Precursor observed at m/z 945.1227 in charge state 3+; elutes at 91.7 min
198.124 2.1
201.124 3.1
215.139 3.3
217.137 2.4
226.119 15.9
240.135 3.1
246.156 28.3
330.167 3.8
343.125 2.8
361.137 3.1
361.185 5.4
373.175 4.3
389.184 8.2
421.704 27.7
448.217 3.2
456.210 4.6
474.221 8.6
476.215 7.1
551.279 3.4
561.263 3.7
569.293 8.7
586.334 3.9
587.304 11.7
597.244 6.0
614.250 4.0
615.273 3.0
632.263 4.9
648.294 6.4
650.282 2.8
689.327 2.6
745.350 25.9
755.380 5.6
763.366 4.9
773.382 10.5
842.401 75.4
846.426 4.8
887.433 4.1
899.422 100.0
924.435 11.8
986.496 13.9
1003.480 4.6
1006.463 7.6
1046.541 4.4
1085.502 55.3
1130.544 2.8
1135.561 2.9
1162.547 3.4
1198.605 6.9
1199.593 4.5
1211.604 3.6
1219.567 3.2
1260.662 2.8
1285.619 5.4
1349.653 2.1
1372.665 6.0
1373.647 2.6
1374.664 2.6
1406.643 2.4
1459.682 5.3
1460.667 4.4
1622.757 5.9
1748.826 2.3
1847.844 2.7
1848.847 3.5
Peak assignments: 198.124 (internal-PQ-CO), 201.124 (internal-SL), 226.119 (internal-PQ), 246.156 (y2), 330.167 (internal-SEL), 343.125 (b4-H2O), 361.137 (b4), 361.185 (y3), 373.175 (y7++), 389.184 (internal-PQY), 421.704 (y8++), 456.210 (b5-H2O), 474.221 (b5), 476.215 (internal-PQYS), 561.263 (y5), 569.293 (b6-H2O), 587.304 (b6), 648.294 (y6), 650.282 (internal-PQYSSS), 745.350 (y7), 755.380 (b7-H2O), 773.382 (b7), 842.401 (y8), 887.433 (b9), 899.422 (y9), 924.435 (y17++), 986.496 (b10), 1085.502 (y10), 1211.604 (b12), 1285.619 (y12), 1372.665 (y13), 1374.664 (b13), 1459.682 (y14), 1622.757 (y15), 1748.826 (b17), 1847.844 (y17), 1848.847 (y17 iso1)
Candidate: GSSELLWGGVPQYSSSLWGPPSAEDAR [99%]
Mods: none
Elemental formula: C126H185N33O42
Calculated monoisotopic mass: 2832.3355 Da
Error: +3.8 ppm
Backbone bonds with an ion: 18 of 26
Protein match: Trinucleotide repeat-containing gene 6C protein (Tnrc6c, Q3UHC0)
Location: 1642-1668
Taxon: Mus musculus
Order not shown by the fragments: G1-E4, P11-Q12, S16-L17, A23-E24, A26-R27

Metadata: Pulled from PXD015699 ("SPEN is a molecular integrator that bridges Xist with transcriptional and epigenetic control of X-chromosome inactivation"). The sample under study is from Mus musculus. Experimental condition: material: nuclear extract; extract: GFP-trap immunoprecipitate. Digestion protease: trypsin. Spectra were acquired by HCD fragmentation; the instrument was Q Exactive HF-X.